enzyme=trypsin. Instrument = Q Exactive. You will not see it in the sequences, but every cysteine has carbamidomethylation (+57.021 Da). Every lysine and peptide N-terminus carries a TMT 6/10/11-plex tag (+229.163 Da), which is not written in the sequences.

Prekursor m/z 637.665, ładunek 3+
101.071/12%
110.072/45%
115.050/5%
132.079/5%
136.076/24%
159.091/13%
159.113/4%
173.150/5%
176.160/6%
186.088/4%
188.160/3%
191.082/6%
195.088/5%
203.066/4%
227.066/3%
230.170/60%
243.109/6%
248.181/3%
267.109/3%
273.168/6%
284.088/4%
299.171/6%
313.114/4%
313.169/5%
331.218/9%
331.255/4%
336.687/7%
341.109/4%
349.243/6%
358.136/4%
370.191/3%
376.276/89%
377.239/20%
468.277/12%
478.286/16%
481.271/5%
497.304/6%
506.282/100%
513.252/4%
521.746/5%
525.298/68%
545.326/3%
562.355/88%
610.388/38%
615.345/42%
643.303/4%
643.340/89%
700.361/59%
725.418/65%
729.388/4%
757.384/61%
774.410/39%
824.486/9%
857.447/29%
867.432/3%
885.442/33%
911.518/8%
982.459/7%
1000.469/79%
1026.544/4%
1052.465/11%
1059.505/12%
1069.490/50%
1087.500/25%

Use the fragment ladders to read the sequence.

Given a precursor m/z of 637.665 and a charge of 3+, the neutral mass equals 1909.973 Da.

y ladder, starting at 19.018 for water plus a proton, read from the C-terminus:
y1 376.276: +357.258 = K(+229.16)
y2 562.355: +186.079 = W
y3 725.418: +163.063 = Y
y4 824.486: +99.068 = V
y5 911.518: +87.032 = S
y6 1026.544: +115.026 = D
Delta mass, final y ion to intact peptide (MH+): 884.44 = an unresolved gap

From the N-terminus, the b series, with one proton (1.007) as its origin:
b1 377.239: +376.232 = F with the terminal +229.16
b2 506.282: +129.043 = E
b3 643.340: +137.058 = H
b4 700.361: +57.021 = G
b5 757.384: +57.023 = G
b6 885.442: +128.058 = Q
b7 1000.469: +115.027 = D
b8 1087.500: +87.031 = S

Match: FEHGGQDSVYWK, calculated mass 1909.973 Da.

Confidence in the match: firm
Assignments: 101.071 (imm(Q)); 110.072 (imm(H)); 115.050 (int. GG); 136.076 (imm(Y)); 159.091 (imm(W)); 186.088 (int. GQ); 195.088 (int. HG); 203.066 (int. DS); 230.170 (intact tag); 243.109 (int. GGQ); 267.109 (int. EH); 273.168 (y2-NH3++); 313.169 (b3-H2O++); 349.243 (a1); 358.136 (int. GGQD); 370.191 (b5-H2O++); 376.276 (y1); 377.239 (b1); 478.286 (a2); 506.282 (b2); 545.326 (y2-NH3); 562.355 (y2); 615.345 (a3); 643.340 (b3); 700.361 (b4); 725.418 (y3); 729.388 (a5); 757.384 (b5); 824.486 (y4); 857.447 (a6); 867.432 (b6-H2O); 885.442 (b6); 911.518 (y5); 982.459 (b7-H2O); 1000.469 (b7); 1026.544 (y6); 1059.505 (a8); 1069.490 (b8-H2O); 1087.500 (b8)